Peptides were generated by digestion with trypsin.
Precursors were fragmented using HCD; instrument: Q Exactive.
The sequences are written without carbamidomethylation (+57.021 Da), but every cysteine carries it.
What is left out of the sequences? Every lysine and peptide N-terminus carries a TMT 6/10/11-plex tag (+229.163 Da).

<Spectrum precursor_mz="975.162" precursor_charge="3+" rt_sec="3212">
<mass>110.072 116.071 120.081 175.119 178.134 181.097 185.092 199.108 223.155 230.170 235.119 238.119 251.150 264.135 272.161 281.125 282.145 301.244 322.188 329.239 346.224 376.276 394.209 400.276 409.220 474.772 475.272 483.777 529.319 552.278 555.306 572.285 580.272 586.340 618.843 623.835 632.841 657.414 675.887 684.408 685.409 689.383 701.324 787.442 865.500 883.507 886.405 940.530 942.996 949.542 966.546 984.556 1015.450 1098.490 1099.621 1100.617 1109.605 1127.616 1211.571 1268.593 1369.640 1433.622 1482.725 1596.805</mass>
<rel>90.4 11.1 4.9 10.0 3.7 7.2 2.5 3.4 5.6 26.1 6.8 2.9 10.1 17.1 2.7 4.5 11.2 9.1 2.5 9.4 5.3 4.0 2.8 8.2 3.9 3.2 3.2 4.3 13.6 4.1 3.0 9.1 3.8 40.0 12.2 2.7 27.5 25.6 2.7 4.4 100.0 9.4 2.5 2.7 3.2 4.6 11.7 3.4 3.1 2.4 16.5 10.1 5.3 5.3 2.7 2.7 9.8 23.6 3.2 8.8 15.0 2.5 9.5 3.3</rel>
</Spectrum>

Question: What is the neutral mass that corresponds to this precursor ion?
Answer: Subtract 1.00728 from the m/z and multiply the result by 3: 2922.464 Da.

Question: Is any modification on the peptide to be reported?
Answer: Yes - methylation on E9 and oxidation on M16.

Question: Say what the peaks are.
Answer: y1 = 175.119, y2 = 322.188, y3 = 409.220, y4 = 572.285, y5 = 701.324, y7 = 886.405, y8 = 1015.450, b1 = 329.239, b2 = 400.276, b3 = 529.319, b4 = 586.340, b5 = 685.409, b7 = 883.507, b8 = 984.556, b9 = 1127.616, b10++ = 632.841, b11++ = 689.383, y9-CH4SO = 1098.490, y10-CH4SO = 1211.571, y11-CH4SO = 1268.593, y12-CH4SO = 1369.640, y13-CH4SO = 1482.725, b7-H2O = 865.500, b8-H2O = 966.546, b9-H2O = 1109.605, b10-H2O++ = 623.835, b13-H2O++ = 787.442, a1 = 301.244, a5 = 657.414, a9 = 1099.621, int PT-H2O = 181.097, int PT = 199.108, int HL-CO = 223.155, int HL = 251.150, int LTG = 272.161, int E(me)H = 281.125, int E(me)HL = 394.209, int PTTE(me)H = 580.272, H immonium = 110.072, F immonium = 120.081, whole tag = 230.170, a9 isotope = 1100.617

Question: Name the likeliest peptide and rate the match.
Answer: VAEGVPTTE(me)HLLTGLM(ox)EGQEYSFR
Confidence in the match: 0.90

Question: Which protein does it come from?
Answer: Titin (Ttn, A2ASS6), residues 15822 to 15845.

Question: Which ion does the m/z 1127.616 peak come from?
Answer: Peak m/z 1127.616 -> b9: the first 9 residues (VAEGVPTTE), charge 1+.

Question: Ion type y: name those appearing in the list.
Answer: y1, y2, y3, y4, y5, y7 and y8.